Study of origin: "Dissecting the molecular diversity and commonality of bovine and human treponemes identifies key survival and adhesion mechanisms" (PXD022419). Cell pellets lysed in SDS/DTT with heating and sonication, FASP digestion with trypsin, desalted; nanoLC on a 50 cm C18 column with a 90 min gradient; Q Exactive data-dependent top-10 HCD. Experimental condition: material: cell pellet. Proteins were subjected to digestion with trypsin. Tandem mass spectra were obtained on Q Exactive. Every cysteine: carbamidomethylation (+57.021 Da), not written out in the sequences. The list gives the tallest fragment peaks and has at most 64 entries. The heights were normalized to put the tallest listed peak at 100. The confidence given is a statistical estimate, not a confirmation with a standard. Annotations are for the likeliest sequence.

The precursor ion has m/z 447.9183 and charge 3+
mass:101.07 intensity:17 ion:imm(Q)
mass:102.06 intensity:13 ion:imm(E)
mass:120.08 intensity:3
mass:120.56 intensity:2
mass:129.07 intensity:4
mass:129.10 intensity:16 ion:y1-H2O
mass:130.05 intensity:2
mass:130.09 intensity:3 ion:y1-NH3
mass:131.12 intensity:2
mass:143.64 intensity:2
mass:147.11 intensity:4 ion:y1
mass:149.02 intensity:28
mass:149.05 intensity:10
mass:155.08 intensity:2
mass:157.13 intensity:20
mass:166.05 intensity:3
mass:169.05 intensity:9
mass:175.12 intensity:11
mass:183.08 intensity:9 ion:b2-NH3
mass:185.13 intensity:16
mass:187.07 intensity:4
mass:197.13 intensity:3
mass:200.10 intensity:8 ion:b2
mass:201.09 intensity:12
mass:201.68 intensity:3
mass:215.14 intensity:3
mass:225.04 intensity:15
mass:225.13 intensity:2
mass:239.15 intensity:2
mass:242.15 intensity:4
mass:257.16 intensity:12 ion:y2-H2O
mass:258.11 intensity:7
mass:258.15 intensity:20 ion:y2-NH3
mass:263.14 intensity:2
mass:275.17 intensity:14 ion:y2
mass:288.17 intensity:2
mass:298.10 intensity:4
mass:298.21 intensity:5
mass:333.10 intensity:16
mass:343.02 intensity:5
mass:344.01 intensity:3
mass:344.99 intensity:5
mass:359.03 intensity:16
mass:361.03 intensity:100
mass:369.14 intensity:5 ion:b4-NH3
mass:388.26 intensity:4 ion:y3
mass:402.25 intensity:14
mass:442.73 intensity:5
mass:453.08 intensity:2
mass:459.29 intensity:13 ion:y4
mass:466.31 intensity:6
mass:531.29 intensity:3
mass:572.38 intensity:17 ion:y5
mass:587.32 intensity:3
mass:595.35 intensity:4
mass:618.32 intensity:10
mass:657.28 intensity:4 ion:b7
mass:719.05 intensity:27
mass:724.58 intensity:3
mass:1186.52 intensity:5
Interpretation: AQGEAEAILAIQK
Assignment confidence: very strong
Competing matches: none close
Monoisotopic mass: 1340.7300 Da
Error: +2.3 ppm
Matched intensity: 28%
Cleavages seen: 7 of 12
Source protein: Protein QmcA (HMPREF9195_01783, A0AA87TEC0)
Residues: 221-233
Precursor neutral mass: 1340.733 Da
Order not fixed by the main ion series: A1-Q2, G3-A7